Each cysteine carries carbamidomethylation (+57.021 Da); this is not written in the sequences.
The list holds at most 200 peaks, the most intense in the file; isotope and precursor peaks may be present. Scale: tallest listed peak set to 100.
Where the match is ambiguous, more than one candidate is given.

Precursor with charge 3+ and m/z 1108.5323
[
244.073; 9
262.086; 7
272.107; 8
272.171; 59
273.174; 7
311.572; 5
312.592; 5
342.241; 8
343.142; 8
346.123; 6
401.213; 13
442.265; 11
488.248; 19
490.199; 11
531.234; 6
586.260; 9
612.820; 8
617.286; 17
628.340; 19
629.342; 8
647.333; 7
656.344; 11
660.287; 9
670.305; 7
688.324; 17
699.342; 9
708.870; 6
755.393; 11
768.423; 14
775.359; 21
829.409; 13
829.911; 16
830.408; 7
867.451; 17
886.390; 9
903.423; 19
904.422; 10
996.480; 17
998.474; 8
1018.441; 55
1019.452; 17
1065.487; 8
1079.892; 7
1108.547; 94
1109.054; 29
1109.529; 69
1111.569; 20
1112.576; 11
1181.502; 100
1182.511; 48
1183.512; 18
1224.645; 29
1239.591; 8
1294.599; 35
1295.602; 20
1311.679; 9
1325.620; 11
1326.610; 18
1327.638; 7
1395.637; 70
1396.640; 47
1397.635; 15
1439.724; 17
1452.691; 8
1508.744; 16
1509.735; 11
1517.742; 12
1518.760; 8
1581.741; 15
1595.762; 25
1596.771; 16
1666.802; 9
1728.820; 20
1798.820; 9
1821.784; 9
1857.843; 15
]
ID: LLTNPTQVEDISSQMASITIYDQSAESEPR [near certain]
Cleavages seen: 19 of 29; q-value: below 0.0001; Source protein: DNA excision repair protein ERCC-6-like (Ercc6l, G3I0H1); Taxon: Cricetulus griseus; Neutral mass: 3322.575 Da; Stretches of unproven order: L1-N4, P5-Q7, V8-D10, S13-M15, P29-R30
Peak assignments: 272.171 y2; 273.174 y2 13C; 346.123 int. ESE; 401.213 y3; 442.265 b4; 488.248 y4; 617.286 y5; 670.305 y6-H2O; 688.324 y6; 768.423 b7; 775.359 y7; 886.390 y8-NH3; 903.423 y8; 904.422 y8 13C; 1018.441 y9; 1019.452 y9 13C; 1111.569 b10; 1112.576 b10 13C; 1181.502 y10; 1182.511 y10 13C; 1183.512 y10 13C2; 1224.645 b11; 1294.599 y11; 1295.602 y11 13C; 1311.679 b12; 1395.637 y12; 1396.640 y12 13C; 1397.635 y12 13C2; 1508.744 y13; 1509.735 y13 13C; 1595.762 y14; 1596.771 y14 13C; 1666.802 y15; 1728.820 b16

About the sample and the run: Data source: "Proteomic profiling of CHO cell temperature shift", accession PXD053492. Species: Cricetulus griseus. Experimental condition: strain: CHO-K1 (monoclonal antibody producing); material: cells; medium: SFM-II; treatment: 37 °C (no shift). Proteolysis: trypsin. Precursors were fragmented using HCD; instrument: Orbitrap Eclipse.